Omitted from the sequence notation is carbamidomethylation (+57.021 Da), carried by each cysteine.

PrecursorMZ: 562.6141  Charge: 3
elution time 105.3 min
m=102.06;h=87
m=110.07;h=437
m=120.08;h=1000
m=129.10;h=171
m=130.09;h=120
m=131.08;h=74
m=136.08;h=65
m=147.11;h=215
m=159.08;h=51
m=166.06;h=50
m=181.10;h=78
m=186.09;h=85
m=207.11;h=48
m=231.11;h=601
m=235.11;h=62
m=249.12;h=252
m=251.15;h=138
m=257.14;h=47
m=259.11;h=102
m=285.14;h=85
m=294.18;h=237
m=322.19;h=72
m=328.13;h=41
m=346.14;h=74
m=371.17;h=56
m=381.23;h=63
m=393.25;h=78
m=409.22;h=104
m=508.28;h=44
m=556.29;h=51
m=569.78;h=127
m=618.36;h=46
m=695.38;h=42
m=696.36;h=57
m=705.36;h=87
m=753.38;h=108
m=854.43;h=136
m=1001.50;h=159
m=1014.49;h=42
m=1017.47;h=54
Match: EFSALHFTGSTDVFK
Certainty: secure, 99%
Modifications: none; Precursor mass error: +6.4 ppm; Species: Candida albicans; Precursor neutral mass: 1684.820 Da
Ion assignments: {"a1": 102.06, "immonium H": 110.07, "immonium F": 120.08, "y1-H2O": 129.10, "y1-NH3": 130.09, "int. SA-CO": 131.08, "y1": 147.11, "int. SA": 159.08, "int. FS-CO": 207.11, "int. FS": 235.11, "a2": 249.12, "int. LH": 251.15, "int. HF-CO": 257.14, "b2-H2O": 259.11, "int. HF": 285.14, "y2": 294.18, "int. ALH": 322.19, "b3-H2O": 346.14, "y3": 393.25, "int. SALH": 409.22, "y4": 508.28, "y10 2+": 569.78, "y6": 696.36, "y13 2+": 705.36, "y7": 753.38, "y8": 854.43, "y9": 1001.50}

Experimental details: Sample species: Candida albicans. Experimental condition: material: isolated mitochondria; extract: FASP trypsin digest. The protease here was trypsin. Which instrument and fragmentation? LTQ Orbitrap Elite and HCD.